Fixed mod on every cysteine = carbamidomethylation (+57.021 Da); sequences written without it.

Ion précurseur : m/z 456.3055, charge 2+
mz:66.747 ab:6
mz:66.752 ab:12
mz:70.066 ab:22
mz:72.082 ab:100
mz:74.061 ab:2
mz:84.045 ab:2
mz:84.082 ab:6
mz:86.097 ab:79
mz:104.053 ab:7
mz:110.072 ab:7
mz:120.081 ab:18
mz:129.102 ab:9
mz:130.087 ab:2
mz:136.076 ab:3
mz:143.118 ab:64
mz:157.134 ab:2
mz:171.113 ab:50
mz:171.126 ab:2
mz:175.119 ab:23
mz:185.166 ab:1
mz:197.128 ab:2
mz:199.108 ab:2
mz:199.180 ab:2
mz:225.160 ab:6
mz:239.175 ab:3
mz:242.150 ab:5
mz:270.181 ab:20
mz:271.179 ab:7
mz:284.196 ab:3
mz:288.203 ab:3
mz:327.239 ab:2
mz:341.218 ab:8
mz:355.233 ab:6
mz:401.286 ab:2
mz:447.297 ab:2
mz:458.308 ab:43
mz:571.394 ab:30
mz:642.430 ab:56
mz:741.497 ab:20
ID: GLVALGILR 99%
Modifications: none
Formula: C42H78N12O10
Calculated monoisotopic mass: 910.5964 Da
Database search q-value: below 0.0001
Identified fragments: immonium V = 72.082 | immonium L/I = 86.097 | a(2) = 143.118 | b(2) = 171.113 | y(1) = 175.119 | internal-ALG = 242.150 | b(3) = 270.181 | y(2)-NH3 = 271.179 | internal-LVA = 284.196 | y(2) = 288.203 | b(4) = 341.218 | internal-ALGI = 355.233 | y(3) = 401.286 | precursor-H2O 2+ = 447.297 | y(4) = 458.308 | y(5) = 571.394 | y(6) = 642.430 | y(7) = 741.497

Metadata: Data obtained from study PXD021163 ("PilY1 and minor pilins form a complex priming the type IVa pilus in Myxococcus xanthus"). Derived from Myxococcus xanthus DK 1622. The digesting enzyme was trypsin. Instrument used: Q Exactive.